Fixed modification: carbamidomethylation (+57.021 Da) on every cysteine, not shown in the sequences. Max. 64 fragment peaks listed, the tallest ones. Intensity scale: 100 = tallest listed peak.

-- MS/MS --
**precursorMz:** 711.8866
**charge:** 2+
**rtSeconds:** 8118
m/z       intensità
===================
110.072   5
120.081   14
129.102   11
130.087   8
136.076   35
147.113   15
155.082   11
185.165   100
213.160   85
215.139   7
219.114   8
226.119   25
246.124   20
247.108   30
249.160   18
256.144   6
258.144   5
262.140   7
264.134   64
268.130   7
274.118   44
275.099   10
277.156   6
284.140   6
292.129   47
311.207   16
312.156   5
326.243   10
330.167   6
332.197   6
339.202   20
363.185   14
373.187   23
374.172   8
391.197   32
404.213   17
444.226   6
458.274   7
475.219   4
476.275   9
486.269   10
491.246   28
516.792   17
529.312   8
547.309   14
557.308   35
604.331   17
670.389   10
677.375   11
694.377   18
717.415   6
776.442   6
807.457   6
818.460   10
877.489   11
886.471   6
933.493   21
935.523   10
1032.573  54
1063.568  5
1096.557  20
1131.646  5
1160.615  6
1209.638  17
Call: QYVPGAIFAITDK
Posterior probability: 0.99
Molecular formula: C67H103N15O19 | Precursor error: +2.2 ppm | Bond coverage: 10 of 12 | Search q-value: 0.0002 | Protein match: VWFA domain-containing protein (CELE_T19D12.4, O76836) | Observed mass: 1421.759 Da | Residues the ladder does not order: Q1-Y2, G5-A6
Peak assignments:
- 120.081: imm. F
- 129.102: y1-H2O
- 130.087: y1-NH3
- 136.076: imm. Y
- 147.113: y1
- 155.082: int PG
- 215.139: int IT
- 219.114: int FA
- 226.119: int PGA
- 262.140: y2
- 264.134: a2
- 274.118: b2-H2O
- 275.099: b2-NH3
- 292.129: b2
- 312.156: int ITD-H2O
- 330.167: int ITD
- 332.197: int AIF
- 339.202: int PGAI
- 363.185: y3
- 373.187: b3-H2O
- 374.172: b3-NH3
- 391.197: b3
- 476.275: y4
- 486.269: int PGAIF
- 516.792: y10 2+
- 547.309: y5
- 557.308: int PGAIFA
- 694.377: y6
- 807.457: y7
- 935.523: y9
- 1032.573: y10
- 1131.646: y11
Likely co-fragmented peptide: IVLYDTLLSGAEK/2 at m/z 711.40, with b2 213.160, b3 326.243, y4 404.213, y5 491.246, b5 604.331, y7 717.415, y8 818.460, y9 933.493, y10 1096.557, y11 1209.638

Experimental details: Species listed for the study: Caenorhabditis elegans and Homo sapiens. Proteins were proteolysed with trypsin. Spectra were recorded on Q Exactive HF using HCD fragmentation.